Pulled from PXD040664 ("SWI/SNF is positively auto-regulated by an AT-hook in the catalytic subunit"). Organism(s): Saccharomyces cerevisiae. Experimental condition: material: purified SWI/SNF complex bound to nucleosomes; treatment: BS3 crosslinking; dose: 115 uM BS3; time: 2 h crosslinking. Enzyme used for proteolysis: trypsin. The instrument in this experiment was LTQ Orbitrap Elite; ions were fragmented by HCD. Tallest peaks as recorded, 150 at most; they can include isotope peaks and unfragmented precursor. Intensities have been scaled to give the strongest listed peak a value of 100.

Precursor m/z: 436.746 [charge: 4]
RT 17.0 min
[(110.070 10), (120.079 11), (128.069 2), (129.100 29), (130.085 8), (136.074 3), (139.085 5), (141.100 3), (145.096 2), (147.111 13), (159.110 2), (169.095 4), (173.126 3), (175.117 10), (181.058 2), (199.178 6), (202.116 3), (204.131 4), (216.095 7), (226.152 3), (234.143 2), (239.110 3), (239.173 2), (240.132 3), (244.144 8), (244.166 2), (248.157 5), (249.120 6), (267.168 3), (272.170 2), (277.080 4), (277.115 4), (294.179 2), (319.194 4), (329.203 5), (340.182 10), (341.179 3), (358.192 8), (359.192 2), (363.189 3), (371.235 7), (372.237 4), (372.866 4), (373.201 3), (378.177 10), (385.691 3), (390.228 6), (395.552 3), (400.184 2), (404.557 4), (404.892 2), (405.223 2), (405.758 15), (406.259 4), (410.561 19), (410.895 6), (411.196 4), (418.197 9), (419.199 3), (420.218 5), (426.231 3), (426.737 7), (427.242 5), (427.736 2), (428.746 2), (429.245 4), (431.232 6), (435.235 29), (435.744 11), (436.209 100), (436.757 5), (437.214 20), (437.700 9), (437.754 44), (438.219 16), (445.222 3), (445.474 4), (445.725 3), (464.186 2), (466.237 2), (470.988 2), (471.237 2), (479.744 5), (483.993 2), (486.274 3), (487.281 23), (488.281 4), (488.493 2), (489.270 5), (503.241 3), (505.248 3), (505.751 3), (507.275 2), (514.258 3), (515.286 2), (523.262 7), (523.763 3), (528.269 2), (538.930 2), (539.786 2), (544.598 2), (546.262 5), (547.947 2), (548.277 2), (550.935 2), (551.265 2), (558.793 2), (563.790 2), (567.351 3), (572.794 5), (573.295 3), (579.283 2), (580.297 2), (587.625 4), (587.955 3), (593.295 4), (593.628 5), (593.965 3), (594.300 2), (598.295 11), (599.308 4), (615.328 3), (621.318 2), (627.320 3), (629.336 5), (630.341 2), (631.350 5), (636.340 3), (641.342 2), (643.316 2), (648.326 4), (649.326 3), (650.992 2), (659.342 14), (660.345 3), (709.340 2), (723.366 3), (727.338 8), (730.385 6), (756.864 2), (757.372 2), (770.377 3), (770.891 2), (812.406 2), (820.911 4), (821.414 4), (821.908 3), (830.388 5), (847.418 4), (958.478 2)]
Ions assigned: 147.111 y1, 248.157 y2, 319.194 y3, 390.228 y4, 487.281 y5, 244.144 y5 2+, 329.203 y10 3+, 830.388 b7, 958.478 b8, 479.744 b8 2+, 523.262 b9 2+, 572.794 b10 2+, 629.336 b11 2+, 129.100 y1-H2O, 130.085 y1-NH3, 471.237 b8-NH3 2+, 514.258 b9-H2O 2+, 563.790 b10-H2O 2+, 488.281 y5 isotope, 523.763 b9 2+ isotope, 573.295 b10 2+ isotope
Matches:
  SKREEEAKSVLPAATK: very strong
Modified residues: none; Molecular formula: C74H130N22O26; Observed mass: 1742.955 Da